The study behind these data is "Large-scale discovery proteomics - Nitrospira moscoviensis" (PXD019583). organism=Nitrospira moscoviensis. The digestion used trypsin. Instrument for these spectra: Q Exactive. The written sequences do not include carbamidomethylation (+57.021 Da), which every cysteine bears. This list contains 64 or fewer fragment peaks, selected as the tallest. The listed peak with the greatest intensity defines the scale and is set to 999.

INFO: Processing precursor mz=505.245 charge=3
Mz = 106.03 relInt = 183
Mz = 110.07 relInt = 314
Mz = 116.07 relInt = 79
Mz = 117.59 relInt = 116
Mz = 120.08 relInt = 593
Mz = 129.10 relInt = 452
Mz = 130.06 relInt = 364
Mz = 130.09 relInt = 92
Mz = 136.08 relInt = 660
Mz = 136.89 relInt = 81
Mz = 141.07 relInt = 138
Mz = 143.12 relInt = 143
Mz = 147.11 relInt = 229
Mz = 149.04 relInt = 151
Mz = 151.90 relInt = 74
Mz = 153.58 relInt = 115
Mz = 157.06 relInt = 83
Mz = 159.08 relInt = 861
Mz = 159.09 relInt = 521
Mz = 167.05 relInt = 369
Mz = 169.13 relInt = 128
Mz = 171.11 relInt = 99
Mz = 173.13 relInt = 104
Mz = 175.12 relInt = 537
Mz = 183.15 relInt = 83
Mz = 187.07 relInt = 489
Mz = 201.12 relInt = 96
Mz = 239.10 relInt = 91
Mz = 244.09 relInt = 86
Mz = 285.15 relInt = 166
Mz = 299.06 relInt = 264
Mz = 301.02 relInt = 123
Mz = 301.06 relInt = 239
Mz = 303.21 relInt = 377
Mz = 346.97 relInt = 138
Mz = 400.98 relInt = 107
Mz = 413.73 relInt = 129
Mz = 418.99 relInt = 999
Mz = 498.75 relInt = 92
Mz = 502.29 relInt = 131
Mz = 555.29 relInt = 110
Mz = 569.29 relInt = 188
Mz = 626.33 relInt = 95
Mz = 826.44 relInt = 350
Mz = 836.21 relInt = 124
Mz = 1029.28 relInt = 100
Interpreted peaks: 159.08 = a2, 175.12 = y1, 159.09 = immonium W, 187.07 = b2, 303.21 = y2, 826.44 = y7, 110.07 = immonium H, 413.73 = y7^2+, 555.29 = y4, 626.33 = y5
Possible sequences:
1. DAEWWSLAHDKR - 0.90
Modified residues: none
Bond coverage: 6 of 11
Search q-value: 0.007
Protein match: Chlorite dismutase (cld1, A0A0K2GA28)
Location: 201-212
Organism: Nitrospira moscoviensis
Observed mass: 1512.713 Da